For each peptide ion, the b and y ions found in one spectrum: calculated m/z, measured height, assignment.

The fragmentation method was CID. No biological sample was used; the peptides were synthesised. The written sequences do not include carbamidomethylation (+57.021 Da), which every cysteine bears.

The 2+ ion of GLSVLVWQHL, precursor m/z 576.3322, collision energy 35
(682.367, 100) (y5+)
(510.785, 95) (b9++)
(795.451, 77) (y6+)
(583.299, 68) (y4+)
(470.297, 60) (b5+)
(258.145, 48) (b3+)
(547.821, 43) (y9++)
(269.161, 36) (y2+)
(491.279, 26) (y8++)
(569.366, 22) (b6+)
(755.445, 22) (b7+)
(981.552, 19) (y8+)
(357.213, 16) (b4+)
(397.219, 16) (y3+)
(883.504, 14) (b8+)
(894.520, 10) (y7+)
(398.229, 5) (y6++)
(341.687, 4) (y5++)
(1020.562, 4) (b9+)
(171.113, 3) (b2+)

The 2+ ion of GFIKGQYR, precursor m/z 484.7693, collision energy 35
(523.262, 100) (y4+)
(651.357, 50) (y5+)
(382.724, 38) (y6++)
(326.182, 18) (y5++)
(318.181, 13) (b3+)
(764.441, 12) (y6+)
(205.097, 11) (b2+)
(456.259, 4) (y7++)
(466.241, 4) (y3+)
(338.182, 3) (y2+)
(175.119, 2) (y1+)
(631.356, 2) (b6+)
(794.420, 2) (b7+)
(446.276, 1) (b4+)
(503.298, 1) (b5+)

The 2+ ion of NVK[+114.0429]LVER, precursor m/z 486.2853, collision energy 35
(429.264, 100) (y6++)
(758.452, 99) (y5+)
(516.314, 88) (y4+)
(456.257, 62) (b3+)
(379.730, 53) (y5++)
(403.230, 34) (y3+)
(304.162, 27) (y2+)
(175.119, 23) (y1+)
(214.119, 22) (b2+)
(668.409, 19) (b5+)
(797.452, 19) (b6+)
(569.341, 18) (b4+)
(399.229, 7) (b6++)
(857.520, 7) (y6+)
(334.708, 3) (b5++)
(285.174, 2) (b4++)

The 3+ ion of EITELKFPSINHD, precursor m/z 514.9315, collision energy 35
(341.661, 100) (y6++)
(479.243, 89) (y8++)
(535.785, 75) (y9++)
(650.830, 57) (y11++)
(479.766, 46) (b8++)
(600.306, 39) (y10++)
(682.315, 37) (y6+)
(714.403, 33) (b6+)
(585.263, 19) (y5+)
(498.231, 15) (y4+)
(586.308, 10) (b5+)
(243.134, 9) (b2+)
(385.147, 8) (y3+)
(415.196, 6) (y7++)
(344.182, 5) (b3+)
(473.224, 3) (b4+)
(829.384, 3) (y7+)
(271.104, 2) (y2+)
(431.239, 2) (b7++)
(707.372, 1) (y12++)
(861.472, 1) (b7+)

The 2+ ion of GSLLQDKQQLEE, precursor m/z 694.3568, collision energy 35
(620.830, 100) (b11++)
(1111.611, 84) (b10+)
(556.309, 43) (b10++)
(998.527, 36) (b9+)
(614.314, 27) (b6+)
(1017.485, 27) (y8+)
(870.468, 25) (b8+)
(889.426, 25) (y7+)
(665.846, 24) (y11++)
(277.103, 23) (y2+)
(565.788, 22) (y9++)
(499.287, 20) (b5+)
(371.229, 18) (b4+)
(646.304, 18) (y5+)
(742.409, 16) (b7+)
(622.330, 14) (y10++)
(774.399, 13) (y6+)
(390.187, 12) (y3+)
(371.708, 10) (b7++)
(445.217, 9) (y7++)
(518.246, 9) (y4+)
(1130.569, 7) (y9+)
(1240.653, 6) (b11+)
(258.145, 5) (b3+)
(387.703, 4) (y6++)
(435.738, 4) (b8++)
(509.246, 4) (y8++)

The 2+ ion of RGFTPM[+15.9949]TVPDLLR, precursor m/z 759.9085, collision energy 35
(401.287, 100) (y3+)
(1118.530, 75) (b10+)
(706.334, 38) (b6+)
(906.450, 16) (b8+)
(1344.698, 11) (b12+)
(712.435, 8) (y6+)
(613.367, 7) (y5+)
(1057.571, 5) (y9+)
(1231.614, 4) (b11+)
(1362.709, 4) (y12+)
(813.483, 3) (y7+)
(288.203, 2) (y2+)
(462.246, 2) (b4+)
(616.311, 2) (b11++)
(681.858, 2) (y12++)
(807.382, 2) (b7+)
(516.314, 1) (y4+)
(579.813, 1) (y10++)

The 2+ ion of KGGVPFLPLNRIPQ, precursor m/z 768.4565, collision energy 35
(1194.699, 100) (y10+)
(590.353, 81) (b11++)
(837.494, 76) (y7+)
(695.422, 49) (b13++)
(699.419, 29) (b7+)
(647.388, 26) (y11++)
(342.214, 22) (b4+)
(1292.784, 21) (b12+)
(1389.837, 18) (b13+)
(740.441, 16) (y6+)
(1293.768, 15) (y11+)
(704.409, 14) (y13++)
(950.578, 11) (y8+)
(597.853, 10) (y10++)
(244.129, 8) (y2+)
(675.898, 8) (y12++)
(1179.700, 7) (b11+)
(1097.647, 6) (y9+)
(586.335, 5) (b6+)
(1407.811, 5) (y13+)
(627.357, 4) (y5+)
(909.556, 3) (b9+)
(1023.599, 3) (b10+)
(357.213, 2) (y3+)
(439.266, 2) (b5+)
(455.281, 2) (b9++)
(475.793, 2) (y8++)
(513.314, 2) (y4+)
(796.472, 2) (b8+)
(398.739, 1) (b8++)

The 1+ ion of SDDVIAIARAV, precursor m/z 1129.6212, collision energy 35
(812.535, 100) (y8+)
(927.562, 96) (y9+)
(941.505, 21) (b9+)
(1012.542, 12) (b10+)
(713.467, 7) (y7+)
(601.283, 5) (b6+)
(714.367, 3) (b7+)
(600.383, 2) (y6+)
(416.262, 1) (y4+)
(417.162, 1) (b4+)
(785.404, 1) (b8+)